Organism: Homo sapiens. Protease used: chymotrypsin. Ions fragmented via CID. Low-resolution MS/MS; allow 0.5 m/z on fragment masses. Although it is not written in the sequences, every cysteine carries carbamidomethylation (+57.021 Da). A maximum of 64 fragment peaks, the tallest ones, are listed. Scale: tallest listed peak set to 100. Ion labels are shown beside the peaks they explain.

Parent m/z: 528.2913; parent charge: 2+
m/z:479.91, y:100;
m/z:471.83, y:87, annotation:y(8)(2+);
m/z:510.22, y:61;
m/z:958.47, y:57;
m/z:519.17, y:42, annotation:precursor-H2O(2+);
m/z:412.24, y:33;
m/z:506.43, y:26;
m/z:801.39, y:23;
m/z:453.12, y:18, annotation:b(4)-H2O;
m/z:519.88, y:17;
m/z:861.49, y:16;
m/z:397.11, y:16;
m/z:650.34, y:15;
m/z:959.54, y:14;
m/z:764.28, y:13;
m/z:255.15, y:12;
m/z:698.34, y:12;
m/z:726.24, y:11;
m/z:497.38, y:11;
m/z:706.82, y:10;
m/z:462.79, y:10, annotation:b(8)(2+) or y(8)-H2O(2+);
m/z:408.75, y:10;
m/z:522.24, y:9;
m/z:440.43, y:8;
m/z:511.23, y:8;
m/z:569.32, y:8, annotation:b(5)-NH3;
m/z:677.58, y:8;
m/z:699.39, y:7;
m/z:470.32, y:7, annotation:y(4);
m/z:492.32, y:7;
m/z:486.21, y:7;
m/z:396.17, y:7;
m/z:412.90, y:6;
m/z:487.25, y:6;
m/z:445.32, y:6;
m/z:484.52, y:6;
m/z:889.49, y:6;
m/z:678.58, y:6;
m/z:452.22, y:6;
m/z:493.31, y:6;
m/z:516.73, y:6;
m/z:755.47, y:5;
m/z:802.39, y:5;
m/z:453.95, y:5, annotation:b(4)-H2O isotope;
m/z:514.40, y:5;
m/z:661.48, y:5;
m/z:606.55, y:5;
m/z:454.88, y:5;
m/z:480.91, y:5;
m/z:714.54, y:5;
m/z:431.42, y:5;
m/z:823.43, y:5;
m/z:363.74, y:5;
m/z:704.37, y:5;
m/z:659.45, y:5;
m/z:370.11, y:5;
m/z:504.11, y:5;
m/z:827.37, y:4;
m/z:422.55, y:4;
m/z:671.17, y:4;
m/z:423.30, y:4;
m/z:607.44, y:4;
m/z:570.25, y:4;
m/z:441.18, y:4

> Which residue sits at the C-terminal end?
Leucine or isoleucine, written L/I.

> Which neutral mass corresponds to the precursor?
(m/z − 1.00728) × 2 = 1054.568 Da.

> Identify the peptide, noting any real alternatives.
LDQNDLKPL
Confidence: 0.95
Could also be: none in contention